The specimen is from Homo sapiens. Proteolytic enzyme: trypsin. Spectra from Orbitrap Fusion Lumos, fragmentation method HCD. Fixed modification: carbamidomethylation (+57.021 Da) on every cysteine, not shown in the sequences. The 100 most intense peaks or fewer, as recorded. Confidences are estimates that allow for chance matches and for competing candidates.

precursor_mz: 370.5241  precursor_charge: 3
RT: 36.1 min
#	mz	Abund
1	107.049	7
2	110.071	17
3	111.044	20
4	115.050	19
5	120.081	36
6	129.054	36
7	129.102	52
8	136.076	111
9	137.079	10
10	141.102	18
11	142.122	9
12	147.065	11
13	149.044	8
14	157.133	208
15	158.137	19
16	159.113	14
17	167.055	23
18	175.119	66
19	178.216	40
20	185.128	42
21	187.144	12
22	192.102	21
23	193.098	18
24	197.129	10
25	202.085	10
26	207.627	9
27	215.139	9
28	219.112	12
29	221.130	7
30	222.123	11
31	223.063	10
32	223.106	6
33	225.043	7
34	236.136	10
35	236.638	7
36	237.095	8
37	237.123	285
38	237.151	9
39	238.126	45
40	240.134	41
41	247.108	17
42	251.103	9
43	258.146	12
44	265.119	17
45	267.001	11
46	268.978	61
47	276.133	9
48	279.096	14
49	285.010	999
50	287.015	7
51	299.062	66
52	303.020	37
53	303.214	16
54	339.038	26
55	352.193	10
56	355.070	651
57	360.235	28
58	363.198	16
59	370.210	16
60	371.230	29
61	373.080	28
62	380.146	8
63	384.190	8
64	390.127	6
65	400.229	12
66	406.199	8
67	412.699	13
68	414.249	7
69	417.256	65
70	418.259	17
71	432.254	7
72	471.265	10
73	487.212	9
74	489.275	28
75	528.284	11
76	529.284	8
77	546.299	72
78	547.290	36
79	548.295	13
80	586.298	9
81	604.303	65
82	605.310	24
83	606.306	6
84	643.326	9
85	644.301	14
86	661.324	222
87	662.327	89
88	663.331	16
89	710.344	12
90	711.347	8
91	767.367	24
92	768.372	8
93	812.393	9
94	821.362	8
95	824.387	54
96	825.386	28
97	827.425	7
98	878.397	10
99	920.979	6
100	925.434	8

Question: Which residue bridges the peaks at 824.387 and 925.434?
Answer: gap=101.047; residue=threonine (T); residue mass=101.048

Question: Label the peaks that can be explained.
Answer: 136.076 (immonium Y), 137.079 (immonium Y 13C), 157.133 (a2), 158.137 (a2 13C), 175.119 (y1), 185.128 (b2), 380.146 (int(TYD)), 400.229 (y2-17), 412.699 (y5(2+)), 417.256 (y2), 418.259 (y2 13C), 487.212 (int(DEK(+114.04))), 528.284 (y3-18), 546.299 (y3), 644.301 (y4-17), 661.324 (y4), 662.327 (y4 13C), 663.331 (y4 13C2), 824.387 (y5), 825.386 (y5 13C), 925.434 (y6)

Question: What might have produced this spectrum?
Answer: ALTYDEK(+114.04)R (99%)

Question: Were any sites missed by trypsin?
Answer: No site was missed.

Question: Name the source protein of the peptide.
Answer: Tubulin-specific chaperone D (TBCD, Q9BTW9), residues 447 to 454.